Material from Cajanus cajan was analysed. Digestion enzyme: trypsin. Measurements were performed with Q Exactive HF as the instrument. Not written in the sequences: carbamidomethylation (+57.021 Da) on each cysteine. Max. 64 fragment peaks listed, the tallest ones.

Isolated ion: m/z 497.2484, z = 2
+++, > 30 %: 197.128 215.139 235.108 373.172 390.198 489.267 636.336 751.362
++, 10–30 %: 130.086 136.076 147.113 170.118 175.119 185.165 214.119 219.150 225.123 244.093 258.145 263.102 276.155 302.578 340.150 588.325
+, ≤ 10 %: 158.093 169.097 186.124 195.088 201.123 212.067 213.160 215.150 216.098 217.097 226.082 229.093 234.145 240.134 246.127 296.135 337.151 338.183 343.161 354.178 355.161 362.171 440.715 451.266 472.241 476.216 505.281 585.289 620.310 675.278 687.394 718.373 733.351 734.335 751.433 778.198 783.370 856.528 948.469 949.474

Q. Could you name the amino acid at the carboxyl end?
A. That is lysine (K).

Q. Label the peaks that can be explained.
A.
147.113 y1
276.155 y2
390.198 y3
489.267 y4
636.336 y5
751.362 y6
130.086 y1-NH3
258.145 y2-H2O
373.172 y3-NH3
472.241 y4-NH3
733.351 y6-H2O
734.335 y6-NH3
225.123 b2-H2O
340.150 b3-H2O
215.139 a2
186.124 internal VN-CO
214.119 internal VN
216.098 internal NE-CO
226.082 internal NE-H2O
235.108 internal DF-CO
244.093 internal NE
263.102 internal DF
343.161 internal VNE
362.171 internal DFV
476.216 internal DFVN

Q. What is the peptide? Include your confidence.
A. {"EIDFVNEK": "99%"}

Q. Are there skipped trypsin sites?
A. No site was missed.